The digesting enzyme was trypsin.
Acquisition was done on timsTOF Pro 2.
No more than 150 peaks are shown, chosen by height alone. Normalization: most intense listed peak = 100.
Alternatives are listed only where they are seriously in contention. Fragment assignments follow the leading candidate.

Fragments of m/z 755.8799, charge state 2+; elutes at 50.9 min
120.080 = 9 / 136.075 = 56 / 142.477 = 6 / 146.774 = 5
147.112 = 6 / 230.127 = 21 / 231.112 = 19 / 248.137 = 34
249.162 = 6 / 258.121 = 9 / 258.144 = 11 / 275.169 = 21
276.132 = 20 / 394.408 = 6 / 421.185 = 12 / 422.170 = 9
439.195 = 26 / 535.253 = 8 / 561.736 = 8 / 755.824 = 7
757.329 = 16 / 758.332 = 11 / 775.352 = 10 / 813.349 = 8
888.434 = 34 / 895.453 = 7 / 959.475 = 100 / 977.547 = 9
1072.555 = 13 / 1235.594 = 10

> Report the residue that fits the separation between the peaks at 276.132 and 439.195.
For a gap of 163.063, the match is tyrosine (Y), with residue mass 163.063.

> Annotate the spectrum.
| m/z | ion |
|---|---|
| 147.112 | y1 |
| 275.169 | y2 |
| 775.352 | y6 |
| 888.434 | y7 |
| 959.475 | y8 |
| 1072.555 | y9 |
| 276.132 | b2 |
| 439.195 | b3 |
| 258.144 | y2-17 |
| 258.121 | b2-18 |
| 421.185 | b3-18 |
| 422.170 | b3-17 |
| 535.253 | b4-17 |
| 248.137 | a2 |
| 120.080 | imm(F) |
| 136.075 | imm(Y) |

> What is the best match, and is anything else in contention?
* QFYIAIQQEDQK: confident, 99%

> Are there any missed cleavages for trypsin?
No site was missed.

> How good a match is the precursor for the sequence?
The theoretical value, m/z 755.8805, yields a relative error of -0.7 ppm.